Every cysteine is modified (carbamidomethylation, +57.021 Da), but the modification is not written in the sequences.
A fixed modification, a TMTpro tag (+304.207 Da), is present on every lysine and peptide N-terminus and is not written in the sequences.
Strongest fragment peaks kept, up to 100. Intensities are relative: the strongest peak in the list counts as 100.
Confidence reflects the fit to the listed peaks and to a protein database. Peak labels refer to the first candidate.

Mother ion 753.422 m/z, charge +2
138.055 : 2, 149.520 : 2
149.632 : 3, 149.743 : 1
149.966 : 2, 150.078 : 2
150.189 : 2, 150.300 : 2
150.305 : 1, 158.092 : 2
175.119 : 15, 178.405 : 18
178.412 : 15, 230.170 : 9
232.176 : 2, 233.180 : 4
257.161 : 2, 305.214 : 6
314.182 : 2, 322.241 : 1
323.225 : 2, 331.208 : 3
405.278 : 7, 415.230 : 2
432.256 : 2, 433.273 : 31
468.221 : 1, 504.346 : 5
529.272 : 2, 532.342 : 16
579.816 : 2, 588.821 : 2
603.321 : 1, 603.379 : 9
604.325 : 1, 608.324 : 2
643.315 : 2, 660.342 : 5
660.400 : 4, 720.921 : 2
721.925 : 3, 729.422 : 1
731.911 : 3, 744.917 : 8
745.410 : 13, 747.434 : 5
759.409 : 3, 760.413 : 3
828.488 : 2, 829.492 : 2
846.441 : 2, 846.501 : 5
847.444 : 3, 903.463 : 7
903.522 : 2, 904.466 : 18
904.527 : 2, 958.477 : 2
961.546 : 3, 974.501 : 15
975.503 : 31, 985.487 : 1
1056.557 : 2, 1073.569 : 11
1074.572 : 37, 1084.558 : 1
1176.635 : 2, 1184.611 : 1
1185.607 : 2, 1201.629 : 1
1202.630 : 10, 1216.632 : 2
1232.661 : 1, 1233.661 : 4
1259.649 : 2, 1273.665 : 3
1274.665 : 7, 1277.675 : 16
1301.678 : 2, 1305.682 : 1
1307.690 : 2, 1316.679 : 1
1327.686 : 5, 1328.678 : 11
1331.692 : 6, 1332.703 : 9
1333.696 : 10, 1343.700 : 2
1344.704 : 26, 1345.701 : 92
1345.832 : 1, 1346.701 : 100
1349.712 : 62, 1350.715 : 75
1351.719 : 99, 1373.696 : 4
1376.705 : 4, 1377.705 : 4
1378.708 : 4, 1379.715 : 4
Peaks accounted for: 175.119 y(1) +R | 331.208 y(3) +GV | 432.256 y(4) +T | 603.321 y(6) +GN | 660.342 y(7) +G | 759.409 y(8) +V | 846.441 y(9) +S | 903.463 y(10) +G | 974.501 y(11) +A | 1073.569 y(12) +V | 433.273 b(1) +Q | 532.342 b(2) +V | 603.379 b(3) +A | 660.400 b(4) +G | 747.434 b(5) +S | 846.501 b(6) +V | 903.522 b(7) +G | 1232.661 b(11) | 158.092 y(1)-NH3 | 257.161 y(2)-NH3 | 314.182 y(3)-NH3 | 415.230 y(4)-NH3 | 529.272 y(5)-NH3 | 643.315 y(7)-NH3 | 729.422 b(5)-H2O | 828.488 b(6)-H2O | 405.278 a(1) | 504.346 a(2) | 305.214 cleaved tag
ID: QVAGSVGGNTGVR (0.99)
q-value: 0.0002
Source protein: Transmembrane protein 132A (TMEM132A, Q24JP5)
Observed mass: 1504.829 Da

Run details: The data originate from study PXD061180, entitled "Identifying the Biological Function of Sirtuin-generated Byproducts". This sample is of Homo sapiens origin. Experimental condition: strain: HCT116; material: cell lysate; extract: soluble fraction after 48-58 °C heat gradient; multiplexed treatments: water control, O-acetyl-ADP-ribose, ADP-ribose, nicotinamide, NAD, AMP (1 mM each). The enzyme used for digestion was trypsin. Fragmentation was carried out by HCD, with Orbitrap Fusion Lumos as the instrument.